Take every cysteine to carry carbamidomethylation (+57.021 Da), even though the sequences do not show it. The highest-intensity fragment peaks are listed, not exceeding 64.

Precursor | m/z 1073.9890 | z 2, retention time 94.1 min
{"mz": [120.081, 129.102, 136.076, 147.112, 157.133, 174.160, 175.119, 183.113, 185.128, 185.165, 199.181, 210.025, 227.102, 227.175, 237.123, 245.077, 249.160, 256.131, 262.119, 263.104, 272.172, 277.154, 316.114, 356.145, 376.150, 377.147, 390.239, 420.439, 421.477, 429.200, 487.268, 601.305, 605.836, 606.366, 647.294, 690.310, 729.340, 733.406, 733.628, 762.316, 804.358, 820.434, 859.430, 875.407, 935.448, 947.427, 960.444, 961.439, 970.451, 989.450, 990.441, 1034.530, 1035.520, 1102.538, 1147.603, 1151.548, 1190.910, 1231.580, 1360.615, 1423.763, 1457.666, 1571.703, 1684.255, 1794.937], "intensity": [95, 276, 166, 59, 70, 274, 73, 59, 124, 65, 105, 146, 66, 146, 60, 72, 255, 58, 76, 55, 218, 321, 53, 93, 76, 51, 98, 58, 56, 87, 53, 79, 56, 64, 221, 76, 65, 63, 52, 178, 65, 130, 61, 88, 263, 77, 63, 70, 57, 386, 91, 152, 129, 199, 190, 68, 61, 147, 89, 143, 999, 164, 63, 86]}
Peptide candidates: {"LAEDFNPEEINLDCTNPR": "99%"}
Molecular formula: C90H139N25O34S
Theoretical neutral mass: 2145.9637 Da
Error: -0.1 ppm
Matched intensity: 47%
Bond coverage: 14 of 17
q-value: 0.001
Taxon: Homo sapiens
Order not fixed by the main ion series: L1-A2, E3-D4, T15-N16
Ions assigned:
mz,ion
120.081,imm F
157.133,a_2+
175.119,y_1+
185.128,b_2+
227.102,int. PE
245.077,int. ED
262.119,int. FN
263.104,int. DF
272.172,y_2+
316.114,int. AED
356.145,int. PEE
377.147,int. DFN
429.200,b_4+
487.268,y_4+
647.294,y_5+
690.310,b_6+
729.340,y_12++
762.316,y_6+
875.407,y_7+
989.450,y_8+
1102.538,y_9+
1231.580,y_10+
1360.615,y_11+
1457.666,y_12+
1571.703,y_13+

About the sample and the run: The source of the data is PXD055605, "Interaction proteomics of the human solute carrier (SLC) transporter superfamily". The sample was obtained from Homo sapiens. Doxycycline-induced (1 µg/mL, 24 h) tagged SLC in HEK 293 cells; NP-40 lysis, StrepTactin pulldown, SDS elution, SP3 trypsin/Lys-C digestion, C18 stage-tip; label-free nano-LC-MS/MS on Q Exactive with 50 cm C18 column. Conditions of this sample: strain: HEK 293 Jump In T-REx; material: cells; genotype: overexpression of strep-HA-tagged SLC15A3; treatment: doxycycline induction; dose: 1 µg/mL doxycycline; time: 24 h induction; medium: high-glucose DMEM with 10% FBS; extract: StrepTactin affinity purification. enzyme=trypsin. The measurements used Q Exactive as the mass spectrometer and HCD for fragmentation.